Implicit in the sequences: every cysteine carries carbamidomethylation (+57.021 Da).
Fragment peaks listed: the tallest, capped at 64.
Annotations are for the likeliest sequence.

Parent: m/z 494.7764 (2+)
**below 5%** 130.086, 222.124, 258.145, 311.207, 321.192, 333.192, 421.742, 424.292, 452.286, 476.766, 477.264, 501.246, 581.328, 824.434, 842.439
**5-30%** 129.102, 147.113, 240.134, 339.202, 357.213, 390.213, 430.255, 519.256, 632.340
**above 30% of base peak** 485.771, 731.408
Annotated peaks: 147.11 = y1 +K | 333.19 = y2 +W | 390.21 = y3 +G | 519.26 = y4 +E | 632.34 = y5 +L | 731.41 = y6 +V | 430.26 = y7++ +K | 258.15 = b2 +EK | 357.21 = b3 +V | 842.44 = b7 | 129.10 = y1-H2O | 130.09 = y1-NH3 | 501.25 = y4-H2O | 421.74 = y7-NH3++ | 240.13 = b2-H2O | 339.20 = b3-H2O | 452.29 = b4-H2O | 581.33 = b5-H2O | 824.43 = b7-H2O | 485.77 = p-H2O++
Possible identities: {"EKVLEGWK": 0.99}
Molecular formula: C46H73N11O13
Theoretical neutral mass: 987.5389 Da
Precursor mass error: -0.7 ppm
Residues the ladder does not order: none

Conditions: Conditions of this sample: run type: standard. Fragmentation used: HCD. No biological sample was used; the peptides were synthesised.